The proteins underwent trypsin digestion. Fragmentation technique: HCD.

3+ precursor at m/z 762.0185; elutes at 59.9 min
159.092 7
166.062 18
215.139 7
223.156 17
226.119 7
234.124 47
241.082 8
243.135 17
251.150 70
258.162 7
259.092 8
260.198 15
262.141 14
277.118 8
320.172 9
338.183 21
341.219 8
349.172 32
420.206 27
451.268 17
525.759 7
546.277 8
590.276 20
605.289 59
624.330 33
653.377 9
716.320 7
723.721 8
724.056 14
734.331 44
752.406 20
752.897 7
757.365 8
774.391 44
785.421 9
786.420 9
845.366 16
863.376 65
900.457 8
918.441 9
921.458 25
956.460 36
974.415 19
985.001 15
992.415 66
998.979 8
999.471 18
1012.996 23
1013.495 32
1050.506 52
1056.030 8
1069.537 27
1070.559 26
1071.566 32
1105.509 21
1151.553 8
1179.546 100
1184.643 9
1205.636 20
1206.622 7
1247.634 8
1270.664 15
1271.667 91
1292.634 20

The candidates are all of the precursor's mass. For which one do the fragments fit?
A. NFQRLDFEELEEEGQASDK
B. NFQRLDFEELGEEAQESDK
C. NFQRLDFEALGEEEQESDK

NFQRLDFEELEEEGQASDK, listed as A.

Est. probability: 0.99
Marked peaks:
215.139,int. EL-CO
234.124,a2
241.082,int. EE-H2O
243.135,int. EL
259.092,int. EE
262.141,y2
277.118,int. FE
349.172,y3
420.206,y4
525.759,b8++
546.277,b4
590.276,b9++
605.289,y6
716.320,y7-H2O
734.331,y7
757.365,b6-NH3
774.391,b6
845.366,y8-H2O
863.376,y8
921.458,b7
974.415,y9-H2O
992.415,y9
1050.506,b8
1105.509,y10
1151.553,a9
1179.546,b9
1292.634,b10